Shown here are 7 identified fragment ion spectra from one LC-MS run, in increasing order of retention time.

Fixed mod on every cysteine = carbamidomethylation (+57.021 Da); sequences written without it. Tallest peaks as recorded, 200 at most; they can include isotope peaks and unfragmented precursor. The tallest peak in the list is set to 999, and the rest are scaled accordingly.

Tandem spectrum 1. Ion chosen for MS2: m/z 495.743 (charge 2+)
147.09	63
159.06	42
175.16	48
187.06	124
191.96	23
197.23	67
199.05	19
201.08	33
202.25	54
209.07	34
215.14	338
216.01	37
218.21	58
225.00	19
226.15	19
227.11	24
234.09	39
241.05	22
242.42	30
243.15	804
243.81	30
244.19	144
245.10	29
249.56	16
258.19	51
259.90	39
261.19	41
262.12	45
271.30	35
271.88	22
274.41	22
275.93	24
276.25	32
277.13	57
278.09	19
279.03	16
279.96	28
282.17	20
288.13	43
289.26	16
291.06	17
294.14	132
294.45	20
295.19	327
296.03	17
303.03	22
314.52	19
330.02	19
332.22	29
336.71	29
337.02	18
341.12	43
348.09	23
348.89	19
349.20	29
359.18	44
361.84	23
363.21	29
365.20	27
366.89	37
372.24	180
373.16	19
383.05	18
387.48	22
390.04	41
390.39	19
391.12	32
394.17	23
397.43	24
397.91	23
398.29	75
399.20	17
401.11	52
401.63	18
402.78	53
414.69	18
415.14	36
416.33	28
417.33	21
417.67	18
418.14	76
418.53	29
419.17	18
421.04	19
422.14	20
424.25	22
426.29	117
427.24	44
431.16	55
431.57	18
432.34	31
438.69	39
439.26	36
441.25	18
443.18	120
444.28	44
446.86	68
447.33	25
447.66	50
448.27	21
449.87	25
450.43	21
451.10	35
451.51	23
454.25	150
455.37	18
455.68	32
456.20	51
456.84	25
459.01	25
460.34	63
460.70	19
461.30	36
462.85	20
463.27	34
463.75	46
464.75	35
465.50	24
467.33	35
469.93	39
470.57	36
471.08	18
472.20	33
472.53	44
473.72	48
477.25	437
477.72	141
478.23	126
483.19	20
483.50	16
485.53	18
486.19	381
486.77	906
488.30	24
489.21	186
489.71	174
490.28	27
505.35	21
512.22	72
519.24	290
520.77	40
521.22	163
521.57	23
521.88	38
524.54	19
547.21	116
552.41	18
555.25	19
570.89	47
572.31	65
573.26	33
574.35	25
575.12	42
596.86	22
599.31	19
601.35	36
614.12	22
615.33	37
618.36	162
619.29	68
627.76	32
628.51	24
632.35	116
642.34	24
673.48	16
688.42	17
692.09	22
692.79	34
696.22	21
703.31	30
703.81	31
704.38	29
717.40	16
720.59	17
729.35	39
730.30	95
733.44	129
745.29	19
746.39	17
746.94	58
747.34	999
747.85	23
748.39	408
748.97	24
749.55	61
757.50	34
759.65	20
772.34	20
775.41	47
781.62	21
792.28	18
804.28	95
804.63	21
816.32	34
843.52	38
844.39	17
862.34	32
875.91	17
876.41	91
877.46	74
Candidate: GEATIEQSR
Estimated probability: 99%
Mods: none
Formula: C39H67N13O17
Bonds covered: 7 of 8
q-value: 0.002
Organism: Prymnesium parvum
Labelled peaks: 175.16 y1 | 262.12 y2 | 519.24 y4 | 632.35 y5 | 733.44 y6 | 804.28 y7 | 187.06 b2 | 258.19 b3 | 359.18 b4 | 472.20 b5 | 601.35 b6 | 729.35 b7 | 372.24 y3-H2O | 454.25 b5-H2O | 486.77 parent-H2O++ | 373.16 y3-H2O 13C | 455.37 b5-H2O 13C

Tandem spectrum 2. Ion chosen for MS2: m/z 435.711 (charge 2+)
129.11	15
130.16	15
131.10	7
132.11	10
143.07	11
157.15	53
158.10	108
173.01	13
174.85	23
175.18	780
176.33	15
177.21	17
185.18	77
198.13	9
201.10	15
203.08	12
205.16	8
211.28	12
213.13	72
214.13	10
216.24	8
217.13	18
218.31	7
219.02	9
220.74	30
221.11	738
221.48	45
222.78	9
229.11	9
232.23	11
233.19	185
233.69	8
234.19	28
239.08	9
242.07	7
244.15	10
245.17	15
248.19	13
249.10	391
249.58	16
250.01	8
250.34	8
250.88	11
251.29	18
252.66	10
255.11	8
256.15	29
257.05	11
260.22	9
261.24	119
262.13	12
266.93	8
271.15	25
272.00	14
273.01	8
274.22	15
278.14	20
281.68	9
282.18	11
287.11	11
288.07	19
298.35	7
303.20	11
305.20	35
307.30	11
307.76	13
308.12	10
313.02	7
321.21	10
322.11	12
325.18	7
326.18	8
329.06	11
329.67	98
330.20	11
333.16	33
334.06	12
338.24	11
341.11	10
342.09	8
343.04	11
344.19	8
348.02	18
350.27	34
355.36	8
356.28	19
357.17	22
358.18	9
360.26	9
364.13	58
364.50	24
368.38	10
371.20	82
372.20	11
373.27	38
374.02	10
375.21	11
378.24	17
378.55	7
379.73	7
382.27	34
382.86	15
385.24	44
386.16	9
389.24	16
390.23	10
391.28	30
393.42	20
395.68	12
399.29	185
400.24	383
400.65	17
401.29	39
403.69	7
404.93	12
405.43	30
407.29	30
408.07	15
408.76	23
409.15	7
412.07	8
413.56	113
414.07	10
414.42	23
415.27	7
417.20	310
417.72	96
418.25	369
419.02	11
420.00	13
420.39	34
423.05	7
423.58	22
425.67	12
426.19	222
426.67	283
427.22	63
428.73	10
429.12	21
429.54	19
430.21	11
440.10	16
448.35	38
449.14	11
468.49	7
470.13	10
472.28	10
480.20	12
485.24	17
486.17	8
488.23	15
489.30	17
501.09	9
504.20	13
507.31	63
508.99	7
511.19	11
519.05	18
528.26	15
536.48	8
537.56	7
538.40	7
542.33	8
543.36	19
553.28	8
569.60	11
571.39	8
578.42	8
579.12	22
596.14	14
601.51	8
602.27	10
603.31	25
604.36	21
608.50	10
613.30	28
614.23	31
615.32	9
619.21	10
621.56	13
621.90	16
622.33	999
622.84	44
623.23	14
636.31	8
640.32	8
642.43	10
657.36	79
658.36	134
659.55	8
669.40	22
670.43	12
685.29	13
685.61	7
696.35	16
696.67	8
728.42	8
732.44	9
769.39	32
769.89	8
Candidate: TFDSSVSK
Estimated probability: 98%
Mods: none
Formula: C37H59N9O15
Bonds covered: 5 of 7
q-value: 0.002
Organism: Prymnesium parvum
Labelled peaks: 333.16 y3 | 420.39 y4 | 507.31 y5 | 622.33 y6 | 769.39 y7 | 249.10 b2 | 364.13 b3 | 221.11 a2 | 426.67 parent-H2O++

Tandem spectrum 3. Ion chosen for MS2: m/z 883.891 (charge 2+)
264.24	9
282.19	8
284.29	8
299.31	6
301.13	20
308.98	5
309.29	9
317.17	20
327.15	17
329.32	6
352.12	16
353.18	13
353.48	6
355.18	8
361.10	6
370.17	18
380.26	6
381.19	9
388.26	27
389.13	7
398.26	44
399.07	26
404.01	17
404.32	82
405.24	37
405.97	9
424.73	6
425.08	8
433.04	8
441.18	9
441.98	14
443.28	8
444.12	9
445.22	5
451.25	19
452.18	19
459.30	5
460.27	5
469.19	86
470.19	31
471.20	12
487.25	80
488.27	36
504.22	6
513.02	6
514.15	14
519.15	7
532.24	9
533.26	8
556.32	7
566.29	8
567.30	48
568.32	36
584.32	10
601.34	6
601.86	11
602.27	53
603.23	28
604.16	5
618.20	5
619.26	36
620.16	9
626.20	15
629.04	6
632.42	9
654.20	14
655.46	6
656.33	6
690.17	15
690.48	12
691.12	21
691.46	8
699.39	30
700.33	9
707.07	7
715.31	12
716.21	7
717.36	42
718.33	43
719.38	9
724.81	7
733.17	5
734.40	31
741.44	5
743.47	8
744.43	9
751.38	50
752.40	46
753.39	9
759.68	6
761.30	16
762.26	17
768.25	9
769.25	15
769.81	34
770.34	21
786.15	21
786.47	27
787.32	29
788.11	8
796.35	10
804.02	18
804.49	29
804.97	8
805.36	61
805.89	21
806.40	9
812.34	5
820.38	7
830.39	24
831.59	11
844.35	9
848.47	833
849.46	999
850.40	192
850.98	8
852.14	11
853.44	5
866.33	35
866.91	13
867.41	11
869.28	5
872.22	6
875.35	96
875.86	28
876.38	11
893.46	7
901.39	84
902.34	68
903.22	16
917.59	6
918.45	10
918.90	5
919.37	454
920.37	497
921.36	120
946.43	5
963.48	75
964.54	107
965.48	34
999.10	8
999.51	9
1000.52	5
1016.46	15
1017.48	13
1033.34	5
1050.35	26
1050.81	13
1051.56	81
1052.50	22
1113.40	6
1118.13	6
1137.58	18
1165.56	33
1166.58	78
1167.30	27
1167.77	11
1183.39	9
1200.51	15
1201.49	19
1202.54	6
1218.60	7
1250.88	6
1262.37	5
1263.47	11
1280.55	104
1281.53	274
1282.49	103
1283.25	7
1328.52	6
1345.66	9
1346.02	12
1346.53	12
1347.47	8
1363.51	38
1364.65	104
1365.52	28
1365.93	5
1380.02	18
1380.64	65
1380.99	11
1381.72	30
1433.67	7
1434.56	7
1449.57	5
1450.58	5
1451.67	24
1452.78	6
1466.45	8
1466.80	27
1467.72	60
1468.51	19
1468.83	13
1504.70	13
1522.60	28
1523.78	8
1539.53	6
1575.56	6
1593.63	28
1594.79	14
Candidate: SAAASVDDSDPPSYSAAR
Estimated probability: 99%
Mods: none
Formula: C72H111N21O31
Bonds covered: 10 of 17
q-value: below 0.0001
Organism: Prymnesium parvum
Labelled peaks: 404.32 y4 | 567.30 y5 | 751.38 y7 | 848.47 y8 | 963.48 y9 | 1165.56 y11 | 1280.55 y12 | 1466.80 y14 | 301.13 b4 | 388.26 b5 | 487.25 b6 | 602.27 b7 | 717.36 b8 | 804.49 b9 | 919.37 b10 | 1363.51 b14 | 734.40 y7-NH3 | 830.39 y8-H2O | 469.19 b6-H2O | 699.39 b8-H2O | 786.47 b9-H2O | 787.32 b9-NH3 | 901.39 b10-H2O | 389.13 b5 13C | 488.27 b6 13C | 700.33 b8-H2O 13C | 831.59 y8-H2O 13C

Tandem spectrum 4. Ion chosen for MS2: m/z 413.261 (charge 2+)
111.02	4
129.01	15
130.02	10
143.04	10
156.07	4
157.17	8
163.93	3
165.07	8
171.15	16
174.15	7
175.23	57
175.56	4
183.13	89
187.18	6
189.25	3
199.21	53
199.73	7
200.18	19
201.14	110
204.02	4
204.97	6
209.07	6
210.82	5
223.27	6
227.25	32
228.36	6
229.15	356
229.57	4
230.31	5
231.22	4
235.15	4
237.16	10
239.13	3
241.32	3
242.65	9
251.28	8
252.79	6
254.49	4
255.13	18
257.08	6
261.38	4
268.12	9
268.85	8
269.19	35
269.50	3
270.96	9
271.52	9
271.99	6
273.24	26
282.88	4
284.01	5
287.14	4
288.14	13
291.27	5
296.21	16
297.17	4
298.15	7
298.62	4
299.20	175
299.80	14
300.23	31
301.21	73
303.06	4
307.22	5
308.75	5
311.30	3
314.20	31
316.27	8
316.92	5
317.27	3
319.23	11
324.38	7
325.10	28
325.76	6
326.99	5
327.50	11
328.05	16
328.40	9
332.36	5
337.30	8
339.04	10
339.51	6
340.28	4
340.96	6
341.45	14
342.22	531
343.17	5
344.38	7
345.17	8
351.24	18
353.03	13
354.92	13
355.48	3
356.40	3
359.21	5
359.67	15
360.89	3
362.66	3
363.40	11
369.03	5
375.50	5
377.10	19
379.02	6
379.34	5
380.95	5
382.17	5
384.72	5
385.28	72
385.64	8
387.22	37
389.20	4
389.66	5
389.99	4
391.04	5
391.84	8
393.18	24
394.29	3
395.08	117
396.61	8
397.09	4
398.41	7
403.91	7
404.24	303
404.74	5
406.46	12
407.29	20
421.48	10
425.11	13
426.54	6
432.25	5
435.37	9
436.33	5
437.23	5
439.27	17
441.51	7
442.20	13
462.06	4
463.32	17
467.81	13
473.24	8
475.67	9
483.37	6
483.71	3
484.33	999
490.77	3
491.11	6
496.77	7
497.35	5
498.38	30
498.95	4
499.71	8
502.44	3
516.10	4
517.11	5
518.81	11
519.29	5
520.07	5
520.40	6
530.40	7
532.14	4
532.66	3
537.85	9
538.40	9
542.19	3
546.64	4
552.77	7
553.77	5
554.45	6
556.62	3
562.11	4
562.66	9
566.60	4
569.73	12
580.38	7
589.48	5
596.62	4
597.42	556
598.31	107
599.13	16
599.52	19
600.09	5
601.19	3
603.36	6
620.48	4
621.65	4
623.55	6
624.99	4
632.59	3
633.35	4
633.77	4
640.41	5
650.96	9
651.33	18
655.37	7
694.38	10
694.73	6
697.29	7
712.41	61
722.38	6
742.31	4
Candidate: LDLPVLR
Estimated probability: 98%
Mods: none
Formula: C38H68N10O10
Bonds covered: 5 of 6
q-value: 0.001
Organism: Prymnesium parvum
Labelled peaks: 175.23 y1 | 387.22 y3 | 484.33 y4 | 597.42 y5 | 299.20 y5++ | 712.41 y6 | 229.15 b2 | 342.22 b3 | 201.14 a2 | 314.20 a3 | 404.24 parent-H2O++ | 598.31 y5 13C

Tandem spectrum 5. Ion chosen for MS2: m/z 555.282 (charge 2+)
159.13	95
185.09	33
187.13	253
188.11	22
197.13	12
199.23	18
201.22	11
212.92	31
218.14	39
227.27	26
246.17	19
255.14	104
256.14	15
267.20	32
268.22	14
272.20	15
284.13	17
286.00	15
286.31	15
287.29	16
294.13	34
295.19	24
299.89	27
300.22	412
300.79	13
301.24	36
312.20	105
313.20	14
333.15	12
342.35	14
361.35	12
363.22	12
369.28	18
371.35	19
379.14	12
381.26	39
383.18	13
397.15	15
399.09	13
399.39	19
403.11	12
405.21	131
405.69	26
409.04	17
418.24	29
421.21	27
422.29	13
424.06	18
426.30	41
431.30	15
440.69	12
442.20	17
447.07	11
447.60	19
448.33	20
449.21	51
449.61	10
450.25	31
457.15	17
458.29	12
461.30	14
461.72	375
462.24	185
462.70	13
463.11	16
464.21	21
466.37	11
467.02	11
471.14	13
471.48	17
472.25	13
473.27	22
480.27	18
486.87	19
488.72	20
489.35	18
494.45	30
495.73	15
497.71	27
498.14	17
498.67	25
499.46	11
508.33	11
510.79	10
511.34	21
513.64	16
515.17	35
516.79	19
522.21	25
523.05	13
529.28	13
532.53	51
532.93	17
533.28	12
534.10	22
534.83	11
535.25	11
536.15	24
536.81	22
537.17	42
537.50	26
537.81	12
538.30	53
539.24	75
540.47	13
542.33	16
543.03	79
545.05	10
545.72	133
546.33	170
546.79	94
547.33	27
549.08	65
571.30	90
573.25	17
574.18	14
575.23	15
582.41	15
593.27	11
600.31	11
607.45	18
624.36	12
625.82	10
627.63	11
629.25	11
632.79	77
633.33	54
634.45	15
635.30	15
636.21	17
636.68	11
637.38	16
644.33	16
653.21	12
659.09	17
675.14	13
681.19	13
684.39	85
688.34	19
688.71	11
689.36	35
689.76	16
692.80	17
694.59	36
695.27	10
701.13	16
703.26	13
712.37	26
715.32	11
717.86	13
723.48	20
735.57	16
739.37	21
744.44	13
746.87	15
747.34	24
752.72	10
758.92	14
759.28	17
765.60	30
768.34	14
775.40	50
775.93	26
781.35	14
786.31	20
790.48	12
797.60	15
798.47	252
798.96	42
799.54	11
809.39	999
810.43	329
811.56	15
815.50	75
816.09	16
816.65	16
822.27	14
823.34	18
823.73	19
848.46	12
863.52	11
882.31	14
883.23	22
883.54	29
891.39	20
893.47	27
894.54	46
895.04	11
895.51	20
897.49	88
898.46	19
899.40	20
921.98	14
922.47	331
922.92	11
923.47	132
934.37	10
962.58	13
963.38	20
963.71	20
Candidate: DPVNLNYFK
Estimated probability: 90%
Mods: none
Formula: C52H76N12O15
Bonds covered: 4 of 8
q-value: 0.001
Organism: Prymnesium parvum
Labelled peaks: 571.30 y4 | 684.39 y5 | 798.47 y6 | 897.49 y7 | 312.20 b3 | 426.30 b4 | 539.24 b5 | 522.21 b5-NH3 | 185.09 a2 | 511.34 a5 | 546.33 parent-H2O++ | 898.46 y7 13C

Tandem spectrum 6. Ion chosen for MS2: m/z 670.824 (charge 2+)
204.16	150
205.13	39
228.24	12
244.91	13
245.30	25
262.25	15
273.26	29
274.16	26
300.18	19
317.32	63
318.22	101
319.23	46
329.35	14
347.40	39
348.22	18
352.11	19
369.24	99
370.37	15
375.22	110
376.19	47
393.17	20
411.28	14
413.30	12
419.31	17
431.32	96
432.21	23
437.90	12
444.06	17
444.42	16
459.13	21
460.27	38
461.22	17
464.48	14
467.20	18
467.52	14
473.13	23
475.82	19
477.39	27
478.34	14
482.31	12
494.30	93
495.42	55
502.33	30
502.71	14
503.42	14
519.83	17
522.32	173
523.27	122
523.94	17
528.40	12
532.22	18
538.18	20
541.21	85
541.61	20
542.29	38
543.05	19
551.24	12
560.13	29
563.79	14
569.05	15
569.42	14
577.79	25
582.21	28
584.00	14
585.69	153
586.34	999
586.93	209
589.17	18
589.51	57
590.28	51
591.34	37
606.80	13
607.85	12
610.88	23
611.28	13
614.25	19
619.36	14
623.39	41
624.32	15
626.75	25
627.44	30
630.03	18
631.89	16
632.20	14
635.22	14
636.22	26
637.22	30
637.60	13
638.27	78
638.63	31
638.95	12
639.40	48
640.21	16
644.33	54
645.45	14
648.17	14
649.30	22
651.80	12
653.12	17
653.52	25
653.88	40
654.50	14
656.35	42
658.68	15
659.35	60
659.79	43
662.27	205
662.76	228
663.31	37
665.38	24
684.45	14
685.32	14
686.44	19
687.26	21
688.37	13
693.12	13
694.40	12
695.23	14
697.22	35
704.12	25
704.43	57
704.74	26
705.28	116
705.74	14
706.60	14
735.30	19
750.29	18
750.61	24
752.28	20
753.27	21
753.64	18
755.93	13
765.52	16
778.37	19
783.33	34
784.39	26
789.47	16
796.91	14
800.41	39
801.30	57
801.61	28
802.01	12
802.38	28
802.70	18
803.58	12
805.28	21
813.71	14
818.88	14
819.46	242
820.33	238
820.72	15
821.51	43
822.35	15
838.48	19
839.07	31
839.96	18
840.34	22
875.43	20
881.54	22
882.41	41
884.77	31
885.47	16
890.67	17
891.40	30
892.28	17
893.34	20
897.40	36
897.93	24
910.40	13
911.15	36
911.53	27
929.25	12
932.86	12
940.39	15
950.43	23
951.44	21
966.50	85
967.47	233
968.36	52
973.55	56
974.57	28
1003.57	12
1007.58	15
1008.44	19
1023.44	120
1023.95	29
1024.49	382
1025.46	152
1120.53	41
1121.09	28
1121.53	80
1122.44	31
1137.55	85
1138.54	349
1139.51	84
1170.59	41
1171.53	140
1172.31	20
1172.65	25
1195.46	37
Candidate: GIFGFDDSANIGK
Estimated probability: 99%
Mods: none
Formula: C60H89N15O20
Bonds covered: 10 of 12
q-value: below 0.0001
Organism: Prymnesium parvum
Labelled peaks: 204.16 y2 | 317.32 y3 | 431.32 y4 | 502.33 y5 | 704.43 y7 | 819.46 y8 | 966.50 y9 | 1023.44 y10 | 1170.59 y11 | 585.69 y11++ | 318.22 b3 | 375.22 b4 | 522.32 b5 | 752.28 b7 | 1024.49 b10 | 1137.55 b11 | 1120.53 b11-NH3 | 494.30 a5 | 432.21 y4 13C | 1025.46 b10 13C

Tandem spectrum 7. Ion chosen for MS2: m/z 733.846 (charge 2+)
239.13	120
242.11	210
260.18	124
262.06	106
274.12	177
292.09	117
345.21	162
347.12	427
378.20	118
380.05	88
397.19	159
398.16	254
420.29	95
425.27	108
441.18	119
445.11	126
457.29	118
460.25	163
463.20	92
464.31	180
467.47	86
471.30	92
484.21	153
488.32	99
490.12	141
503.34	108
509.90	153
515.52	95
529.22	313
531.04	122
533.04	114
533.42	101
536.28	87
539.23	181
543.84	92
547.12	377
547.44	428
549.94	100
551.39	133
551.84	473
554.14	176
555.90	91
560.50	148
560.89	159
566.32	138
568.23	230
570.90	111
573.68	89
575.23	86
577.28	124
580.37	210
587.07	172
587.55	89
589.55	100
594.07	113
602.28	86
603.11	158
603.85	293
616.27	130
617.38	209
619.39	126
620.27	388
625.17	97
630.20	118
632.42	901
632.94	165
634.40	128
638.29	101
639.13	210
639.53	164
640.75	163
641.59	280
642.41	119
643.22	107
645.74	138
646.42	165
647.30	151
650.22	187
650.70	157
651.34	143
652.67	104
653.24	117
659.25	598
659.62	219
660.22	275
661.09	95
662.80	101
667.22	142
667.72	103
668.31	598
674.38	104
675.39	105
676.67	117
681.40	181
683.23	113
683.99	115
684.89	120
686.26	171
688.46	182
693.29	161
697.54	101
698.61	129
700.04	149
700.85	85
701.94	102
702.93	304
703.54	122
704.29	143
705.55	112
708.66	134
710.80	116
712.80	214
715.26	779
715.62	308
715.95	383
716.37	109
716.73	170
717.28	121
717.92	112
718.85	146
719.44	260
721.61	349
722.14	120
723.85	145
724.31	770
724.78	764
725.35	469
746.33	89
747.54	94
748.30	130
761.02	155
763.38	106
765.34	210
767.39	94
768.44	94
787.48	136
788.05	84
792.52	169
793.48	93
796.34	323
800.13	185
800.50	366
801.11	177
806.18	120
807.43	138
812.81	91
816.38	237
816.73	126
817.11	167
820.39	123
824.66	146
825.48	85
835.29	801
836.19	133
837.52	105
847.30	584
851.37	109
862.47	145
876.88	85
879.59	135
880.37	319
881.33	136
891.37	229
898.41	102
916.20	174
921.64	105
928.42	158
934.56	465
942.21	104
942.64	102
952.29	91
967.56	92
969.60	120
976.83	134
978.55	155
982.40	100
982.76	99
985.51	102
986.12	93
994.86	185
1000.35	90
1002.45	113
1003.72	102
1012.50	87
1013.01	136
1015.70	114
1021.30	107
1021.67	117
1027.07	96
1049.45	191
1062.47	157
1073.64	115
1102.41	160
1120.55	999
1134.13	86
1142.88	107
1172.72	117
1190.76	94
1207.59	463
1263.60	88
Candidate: APTQSFSQSWSQI
Estimated probability: 99%
Mods: none
Formula: C65H95N17O22
Bonds covered: 8 of 12
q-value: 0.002
Organism: Prymnesium parvum
Labelled peaks: 260.18 y2 | 347.12 y3 | 533.42 y4 | 620.27 y5 | 748.30 y6 | 835.29 y7 | 982.40 y8 | 398.16 b4 | 632.42 b6 | 719.44 b7 | 847.30 b8 | 934.56 b9 | 1120.55 b10 | 1207.59 b11 | 242.11 a3 or y2-H2O | 724.78 parent-H2O++ | 836.19 y7 13C

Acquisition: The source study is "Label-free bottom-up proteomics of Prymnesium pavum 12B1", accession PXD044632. Organism of origin: Prymnesium parvum. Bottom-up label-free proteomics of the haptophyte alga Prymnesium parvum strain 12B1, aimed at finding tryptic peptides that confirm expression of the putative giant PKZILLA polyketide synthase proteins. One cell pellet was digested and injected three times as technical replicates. Conditions of this sample: strain: 12B1; material: lyophilized cell pellet; extract: tryptic peptides (urea/SDS lysate). Enzyme: trypsin. Fragmentation by CID; spectra measured on Orbitrap Fusion. Low-resolution MS/MS; allow 0.5 m/z on fragment masses.